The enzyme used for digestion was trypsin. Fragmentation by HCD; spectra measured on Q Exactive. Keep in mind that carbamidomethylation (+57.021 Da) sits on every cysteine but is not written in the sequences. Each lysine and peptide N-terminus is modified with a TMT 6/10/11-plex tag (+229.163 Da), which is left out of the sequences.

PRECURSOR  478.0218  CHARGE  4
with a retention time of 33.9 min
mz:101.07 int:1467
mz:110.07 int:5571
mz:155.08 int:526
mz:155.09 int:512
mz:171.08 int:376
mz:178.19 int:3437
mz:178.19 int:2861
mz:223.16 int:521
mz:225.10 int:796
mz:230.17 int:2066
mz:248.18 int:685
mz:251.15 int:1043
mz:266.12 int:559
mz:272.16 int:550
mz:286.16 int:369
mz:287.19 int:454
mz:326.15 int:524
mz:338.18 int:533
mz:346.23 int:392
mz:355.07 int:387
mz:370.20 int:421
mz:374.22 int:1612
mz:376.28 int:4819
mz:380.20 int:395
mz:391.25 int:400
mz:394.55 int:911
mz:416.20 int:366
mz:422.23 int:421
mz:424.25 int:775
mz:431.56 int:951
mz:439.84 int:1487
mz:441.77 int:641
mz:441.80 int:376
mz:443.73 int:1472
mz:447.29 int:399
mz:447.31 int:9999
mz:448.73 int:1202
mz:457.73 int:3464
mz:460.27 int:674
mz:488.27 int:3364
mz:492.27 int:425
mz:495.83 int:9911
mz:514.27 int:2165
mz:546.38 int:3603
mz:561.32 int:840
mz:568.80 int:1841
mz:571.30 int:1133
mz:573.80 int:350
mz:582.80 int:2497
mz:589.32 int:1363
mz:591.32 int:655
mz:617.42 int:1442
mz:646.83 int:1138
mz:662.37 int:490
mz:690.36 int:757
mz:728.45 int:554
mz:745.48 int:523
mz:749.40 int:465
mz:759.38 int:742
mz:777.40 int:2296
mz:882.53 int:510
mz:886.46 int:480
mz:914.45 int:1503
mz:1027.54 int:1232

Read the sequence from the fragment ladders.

The neutral mass is 1908.058 Da for the 4+ precursor at m/z 478.0218.

From the C-terminus, the y series, with water plus one proton (19.018) as its origin:
y1 376.28: +357.26 = K(+229.16)
y2 447.31: +71.03 = A
y3 546.38: +99.07 = V
y4 617.42: +71.04 = A
y5 745.48: +128.06 = Q
y6 882.53: +137.05 = H
Subtracting the last y ion from MH+: 1026.54 = residues left unassigned

b series, reading in from the N-terminus, initial value a proton (1.007):
b1 287.19: +286.18 = G with the terminal +229.16
b2 374.22: +87.03 = S
b3 488.27: +114.05 = N
b4 589.32: +101.05 = T
b5 690.36: +101.04 = T
b6 777.40: +87.04 = S
b7 914.45: +137.05 = H
b8 1027.54: +113.09 = L/I

The assignment is GSNTTSHLHQAVAK, and calculation gives its mass as 1908.058 Da. Telling L from I takes more than these masses.

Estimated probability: 99%
Peak labels:
- y2, 447.31
- immonium H, 110.07
- y1, 376.28
- y3, 546.38
- b7++, 457.73
- b3, 488.27
- b9++, 582.80
- b6, 777.40
- b8++, 514.27
- intact tag, 230.17
- b2, 374.22
- b7, 914.45
- immonium Q, 101.07
- y4, 617.42
- b4, 589.32
- b8, 1027.54
- b7-H2O++, 448.73
- b10++, 646.83
- b4-H2O, 571.30
- int HL, 251.15
- b10+++, 431.56
- a4, 561.32
- int SH, 225.10
- b5, 690.36
- b6-H2O, 759.38
- a3, 460.27
- y6++, 441.77
- int HQ, 266.12
- y5-NH3, 728.45
- int SHL, 338.18
- int TSH, 326.15
- y5, 745.48
- int HL-CO, 223.16
- y6, 882.53
- a5, 662.37
- a7, 886.46
- a6, 749.40
- b1, 287.19
- a2, 346.23
- b9-H2O++, 573.80